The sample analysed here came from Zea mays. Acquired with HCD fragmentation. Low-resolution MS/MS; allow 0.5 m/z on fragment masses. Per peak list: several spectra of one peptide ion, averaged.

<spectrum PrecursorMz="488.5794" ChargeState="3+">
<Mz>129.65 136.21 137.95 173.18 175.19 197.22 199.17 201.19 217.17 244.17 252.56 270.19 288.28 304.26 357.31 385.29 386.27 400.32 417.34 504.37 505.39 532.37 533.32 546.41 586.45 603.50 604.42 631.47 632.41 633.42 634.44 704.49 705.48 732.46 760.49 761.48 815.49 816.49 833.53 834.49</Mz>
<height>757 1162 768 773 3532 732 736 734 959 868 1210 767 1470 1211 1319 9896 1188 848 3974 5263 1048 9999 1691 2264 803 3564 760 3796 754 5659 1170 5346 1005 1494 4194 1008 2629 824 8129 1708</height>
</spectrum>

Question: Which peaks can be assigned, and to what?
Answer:
ion	m/z
b4	532.37
b3	385.29
y7	833.53
y5	633.42
y6	704.49
a4	504.37
b6	760.49
y3	417.34
b5	631.47
y1	175.19
y7-H2O	815.49
y4	546.41
y7 isotope	834.49
b4 isotope	533.32
a3	357.31
y2	304.26
b3 isotope	386.27
y5 isotope	634.44
b2^2+	136.21
b6 isotope	761.48
y6 isotope	705.48
y3-NH3	400.32
y7-H2O isotope	816.49
b5 isotope	632.41

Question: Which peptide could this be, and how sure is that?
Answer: RNNFVEASELER, 99%